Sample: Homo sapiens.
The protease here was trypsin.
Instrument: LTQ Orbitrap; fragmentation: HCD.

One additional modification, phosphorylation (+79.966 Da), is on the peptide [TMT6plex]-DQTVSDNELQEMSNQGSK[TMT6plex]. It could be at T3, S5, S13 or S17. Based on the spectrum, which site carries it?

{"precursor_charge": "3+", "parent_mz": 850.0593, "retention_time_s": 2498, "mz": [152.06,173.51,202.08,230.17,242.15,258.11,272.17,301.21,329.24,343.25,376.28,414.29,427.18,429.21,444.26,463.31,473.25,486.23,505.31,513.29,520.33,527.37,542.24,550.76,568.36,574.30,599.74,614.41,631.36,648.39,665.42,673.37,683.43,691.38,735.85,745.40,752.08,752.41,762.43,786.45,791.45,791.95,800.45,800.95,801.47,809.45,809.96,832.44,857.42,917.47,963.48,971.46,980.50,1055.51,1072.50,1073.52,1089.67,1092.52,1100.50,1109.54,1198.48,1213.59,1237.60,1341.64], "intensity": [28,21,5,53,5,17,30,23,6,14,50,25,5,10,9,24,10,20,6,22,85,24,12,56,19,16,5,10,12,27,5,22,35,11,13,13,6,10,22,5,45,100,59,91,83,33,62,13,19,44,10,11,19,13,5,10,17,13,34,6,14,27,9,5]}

The residue carrying it is S5: [TMT6plex]-DQTVS[Phospho]DNELQEMSNQGSK[TMT6plex]. The ions b3+ at 574.30 and b4+ at 673.37 fit S5 and not T3. ion(s): y7+ at 980.50, b8+ at 1198.48 and y9+ at 1237.60 | fits: S5 | does not fit: S13. The fragment evidence, y2+ at 463.31, y3+ at 520.33 and y4+ at 648.39, agrees with S5 but not with S17.

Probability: 99%
Peak identities:
- y3+, 520.33
- whole tag, 230.17
- y1+, 376.28
- b8-H3PO4+, 1100.50
- y4+, 648.39
- b9-H3PO4+, 1213.59
- y2+, 463.31
- b4+, 673.37
- y5+, 762.43
- y7+, 980.50
- b6-H3PO4+, 857.42
- b3+, 574.30
- b8+, 1198.48
- y6-NH3+, 832.44
- y8-NH3+, 1092.52
- y5-NH3+, 745.40
- y4-NH3+, 631.36
- b7-H3PO4+, 971.46
- b2+, 473.25
- y7-NH3+, 963.48
- y9+, 1237.60
- y8+, 1109.54
- b10-H3PO4+, 1341.64